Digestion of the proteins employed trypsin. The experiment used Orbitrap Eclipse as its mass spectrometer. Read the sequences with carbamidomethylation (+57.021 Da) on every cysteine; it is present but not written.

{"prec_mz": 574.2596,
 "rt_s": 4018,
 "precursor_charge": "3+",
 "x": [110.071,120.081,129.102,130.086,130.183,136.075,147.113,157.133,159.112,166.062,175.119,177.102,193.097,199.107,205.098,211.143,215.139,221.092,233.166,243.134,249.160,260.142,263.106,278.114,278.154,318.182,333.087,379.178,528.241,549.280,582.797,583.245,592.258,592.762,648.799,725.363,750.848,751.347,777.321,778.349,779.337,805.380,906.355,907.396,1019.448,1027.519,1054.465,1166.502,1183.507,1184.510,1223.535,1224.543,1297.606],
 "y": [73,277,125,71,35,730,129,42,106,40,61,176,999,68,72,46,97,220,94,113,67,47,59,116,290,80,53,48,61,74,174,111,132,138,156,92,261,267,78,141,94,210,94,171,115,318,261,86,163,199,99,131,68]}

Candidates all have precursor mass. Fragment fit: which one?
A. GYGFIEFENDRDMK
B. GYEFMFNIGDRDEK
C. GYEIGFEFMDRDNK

Answer: A
Number of matched b and y ions: 12 for A, 3 for B and 5 for C.

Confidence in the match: very high, 99%
Assignments: 147.11 = y1; 278.15 = y2; 549.28 = y4; 778.35 = y6; 907.40 = y7; 1054.47 = y8; 1183.51 = y9; 592.26 = y9(2+); 648.80 = y10(2+); 750.85 = y12(2+); 221.09 = b2; 278.11 = b3; 129.10 = y1-18; 130.09 = y1-17; 260.14 = y2-18; 193.10 = a2; 177.10 = internal GF-28; 205.10 = internal GF; 215.14 = internal IE-28; 243.13 = internal IE; 318.18 = internal GFI; 120.08 = imm(F); 136.08 = imm(Y); 592.76 = y9(2+)+i; 751.35 = y12(2+)+i; 1184.51 = y9+i